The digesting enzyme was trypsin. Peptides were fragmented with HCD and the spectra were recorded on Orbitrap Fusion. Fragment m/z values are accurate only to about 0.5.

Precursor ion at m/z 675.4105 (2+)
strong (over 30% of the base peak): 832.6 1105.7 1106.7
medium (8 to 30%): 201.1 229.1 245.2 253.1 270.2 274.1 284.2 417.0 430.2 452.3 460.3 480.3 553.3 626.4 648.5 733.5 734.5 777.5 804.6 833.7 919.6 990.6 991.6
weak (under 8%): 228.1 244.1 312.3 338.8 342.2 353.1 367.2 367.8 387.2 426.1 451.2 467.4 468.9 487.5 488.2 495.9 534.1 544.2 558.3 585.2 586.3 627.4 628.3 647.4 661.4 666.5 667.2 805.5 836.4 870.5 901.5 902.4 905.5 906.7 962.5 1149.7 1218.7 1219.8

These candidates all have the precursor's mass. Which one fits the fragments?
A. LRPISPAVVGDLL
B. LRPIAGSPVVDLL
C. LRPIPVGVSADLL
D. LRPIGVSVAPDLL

C. Matching the b and y ions to the spectrum gives 13 for A, 11 for B, 16 for C and 11 for D.

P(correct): 0.99
Ion assignments: 1105.7 [b11+], 1106.7 [b11+ isotope], 832.6 [b8+], 733.5 [b7+], 833.7 [b8+ isotope], 480.3 [b4+], 417.0 [b8++], 245.2 [y2+], 804.6 [a8+], 270.2 [b2+], 648.5 [a6+], 734.5 [b7+ isotope], 253.1 [b2-NH3+], 919.6 [b9+], 990.6 [b10+], 460.3 [b9++], 452.3 [a4+], 553.3 [b11++], 870.5 [y9+], 367.2 [b3+], 1219.8 [y12-NH3+], 342.2 [y3-H2O+], 666.5 [p-H2O++], 228.1 [y2-NH3+]